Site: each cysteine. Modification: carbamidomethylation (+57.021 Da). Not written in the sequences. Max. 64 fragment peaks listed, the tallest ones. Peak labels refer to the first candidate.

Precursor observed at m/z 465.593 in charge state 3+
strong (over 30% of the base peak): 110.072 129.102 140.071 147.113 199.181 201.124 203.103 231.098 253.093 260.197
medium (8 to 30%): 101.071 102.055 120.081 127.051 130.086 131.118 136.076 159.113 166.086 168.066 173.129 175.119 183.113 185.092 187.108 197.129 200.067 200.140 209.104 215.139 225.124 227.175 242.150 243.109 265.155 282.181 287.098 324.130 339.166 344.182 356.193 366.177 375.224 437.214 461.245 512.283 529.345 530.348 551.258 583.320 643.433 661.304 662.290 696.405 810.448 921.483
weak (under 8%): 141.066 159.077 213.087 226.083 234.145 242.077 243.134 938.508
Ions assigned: [(101.071, "imm. Q"), (102.055, "imm. E"), (110.072, "imm. H"), (129.102, "y1-H2O"), (130.086, "y1-NH3"), (147.113, "y1"), (203.103, "a2"), (213.087, "b2-H2O"), (231.098, "b2"), (260.197, "y2"), (324.130, "int(AHD)"), (344.182, "b3"), (356.193, "int(IQN)"), (366.177, "int(HDL)"), (375.224, "y3"), (437.214, "int(LAHD)"), (461.245, "y8-NH3 2+"), (512.283, "y4"), (583.320, "y5"), (696.405, "y6"), (810.448, "y7"), (921.483, "y8-NH3"), (938.508, "y8")]
Matches: {"TELIQNLAHDLK": "99%"}
Modifications: none; Molecular formula: C61H103N17O20; Intensity explained: 45%; From protein: Histidine protein kinase SaeS (saeS, Q99VR8); Residues: 124-135; Taxon: Staphylococcus aureus; Residues the ladder does not order: T1-E2

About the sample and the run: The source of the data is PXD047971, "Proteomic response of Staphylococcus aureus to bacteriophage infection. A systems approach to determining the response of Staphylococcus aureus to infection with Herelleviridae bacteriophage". The analysed material came from Staphylococcus aureus. Sample conditions: strain: SA191REV (sequence type 239); material: cells; medium: LB. Proteolysis: trypsin. The data come from Q Exactive HF.